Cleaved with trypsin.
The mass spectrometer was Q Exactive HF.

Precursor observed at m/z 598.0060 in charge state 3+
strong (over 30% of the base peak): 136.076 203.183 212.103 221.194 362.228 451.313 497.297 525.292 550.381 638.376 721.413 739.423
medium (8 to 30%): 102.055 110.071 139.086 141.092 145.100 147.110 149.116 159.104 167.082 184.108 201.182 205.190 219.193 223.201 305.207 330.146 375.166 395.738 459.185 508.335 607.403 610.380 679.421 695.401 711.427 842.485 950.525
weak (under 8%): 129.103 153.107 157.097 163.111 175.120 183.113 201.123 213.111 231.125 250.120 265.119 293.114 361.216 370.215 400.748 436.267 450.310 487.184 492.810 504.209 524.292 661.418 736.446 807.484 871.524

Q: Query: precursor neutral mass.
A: That works out to 1790.996 Da: (m/z − 1.00728) × 3.

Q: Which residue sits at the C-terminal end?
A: The residue is lysine (K).

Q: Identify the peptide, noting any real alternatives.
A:
* [+304.2054]-GYLTPNYEVK[+304.2054], probability 0.99

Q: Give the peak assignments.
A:
- 136.076: Y immonium
- 525.292: b(2)
- 451.313: y(1)
- 212.103: PN internal
- 638.376: b(3)
- 362.228: b(1)
- 497.297: a(2)
- 550.381: y(2)
- 739.423: b(4)
- 721.413: b(4)-H2O
- 950.525: b(6)
- 610.380: a(3)
- 305.207: intact tag
- 679.421: y(3)
- 375.166: PNY internal
- 842.485: y(4)
- 184.108: PN-CO internal
- 102.055: E immonium
- 711.427: a(4)
- 661.418: y(3)-H2O